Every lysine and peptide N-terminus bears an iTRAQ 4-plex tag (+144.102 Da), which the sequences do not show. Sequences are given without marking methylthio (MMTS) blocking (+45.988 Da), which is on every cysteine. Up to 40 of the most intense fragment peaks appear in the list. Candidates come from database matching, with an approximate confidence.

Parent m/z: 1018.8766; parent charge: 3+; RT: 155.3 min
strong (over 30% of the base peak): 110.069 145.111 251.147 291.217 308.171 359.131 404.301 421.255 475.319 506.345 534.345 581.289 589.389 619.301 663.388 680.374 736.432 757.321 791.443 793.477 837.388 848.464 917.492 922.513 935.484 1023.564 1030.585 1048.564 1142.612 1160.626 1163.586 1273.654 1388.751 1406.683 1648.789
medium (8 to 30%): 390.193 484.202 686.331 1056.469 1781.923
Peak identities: {"291.217": "y1 +K", "404.301": "y2 +L", "589.389": "y4 +NA", "793.477": "y6 +GF", "922.513": "y7 +E", "1023.564": "y8 +T", "1160.626": "y9 +H", "1388.751": "y11 +DI", "308.171": "b1 +Y", "421.255": "b2 +L", "534.345": "b3 +L", "663.388": "b4 +E", "791.443": "b5 +Q", "848.464": "b6 +G", "935.484": "b7 +S", "1048.564": "b8 +L", "1163.586": "b9 +D", "1406.683": "b11 +QD", "1142.612": "y9-H2O", "917.492": "b7-H2O", "1030.585": "b8-H2O", "1273.654": "b10-H2O", "506.345": "a3", "110.069": "imm. H", "145.111": "tag ion"}
Match: YLLEQGSLDQDFIDIHTEGFNALK
Assignment confidence: very high
Mods: only the fixed ones | Elemental formula: C133[13C]6H212N32[15N]2O43 | Theoretical neutral mass: 3053.5590 Da | Error: +16.0 ppm | Share of listed intensity explained: 77% | Cleavages seen: 18 of 23 | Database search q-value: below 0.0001 | Protein: CbbBc protein (DN052_07920, A0A2W1K411) | Position in protein: 294-317 | Organism: Acidithiobacillus ferrooxidans | Observed mass: 3053.608 Da

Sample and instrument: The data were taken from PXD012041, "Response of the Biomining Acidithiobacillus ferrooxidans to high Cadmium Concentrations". The biological material was derived from Acidithiobacillus ferrooxidans ATCC 53993. Sample conditions: strain: ATCC 53993; material: cells; itraq mix: control (114), adapted to 100 mM CdSO4 (115), 60 min shock in 75 mM CdSO4 (116). The protease here was trypsin. For these measurements the instrument was TripleTOF 5600.